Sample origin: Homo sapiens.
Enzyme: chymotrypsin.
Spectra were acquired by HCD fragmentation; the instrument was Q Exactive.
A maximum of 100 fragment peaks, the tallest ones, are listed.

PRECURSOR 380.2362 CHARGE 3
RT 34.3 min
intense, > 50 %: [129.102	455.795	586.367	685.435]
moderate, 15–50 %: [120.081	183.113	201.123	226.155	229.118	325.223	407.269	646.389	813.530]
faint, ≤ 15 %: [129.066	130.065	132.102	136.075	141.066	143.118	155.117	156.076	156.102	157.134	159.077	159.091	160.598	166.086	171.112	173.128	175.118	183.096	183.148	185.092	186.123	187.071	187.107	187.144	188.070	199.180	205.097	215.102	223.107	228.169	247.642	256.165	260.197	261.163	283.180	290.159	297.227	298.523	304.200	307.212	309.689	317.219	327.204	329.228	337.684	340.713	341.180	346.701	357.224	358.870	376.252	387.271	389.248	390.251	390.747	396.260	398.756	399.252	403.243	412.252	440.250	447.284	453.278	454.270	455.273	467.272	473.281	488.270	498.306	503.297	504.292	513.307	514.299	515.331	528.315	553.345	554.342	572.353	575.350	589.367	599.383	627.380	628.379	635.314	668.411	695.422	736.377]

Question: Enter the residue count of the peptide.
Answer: 10 residues in total.

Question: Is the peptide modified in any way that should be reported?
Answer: No modifications to list.

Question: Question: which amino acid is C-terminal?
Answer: Leucine or isoleucine [L/I].

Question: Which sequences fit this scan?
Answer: LDPKVAQRVL
Conf.: 99%
Other candidates: none found

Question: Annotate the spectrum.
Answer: 685.44 y_6, 455.80 y_8(2+), 586.37 y_5, 226.16 int. PK, 201.12 a_2, 229.12 b_2, 407.27 y_7(2+), 813.53 y_7, 325.22 int. PKV, 515.33 y_4, 132.10 y_1, 143.12 int. VA-28, 387.27 y_3, 513.31 y_9(2+), 455.27 int. VAQR, 171.11 int. VA, 398.76 y_7-17(2+), 447.28 y_8-17(2+), 440.25 int. DPKV, 454.27 b_4, 304.20 y_8(3+), 396.26 int. PKVA, 498.31 y_4-17, 668.41 y_6-17, 228.17 int. KV, 341.18 int. DPK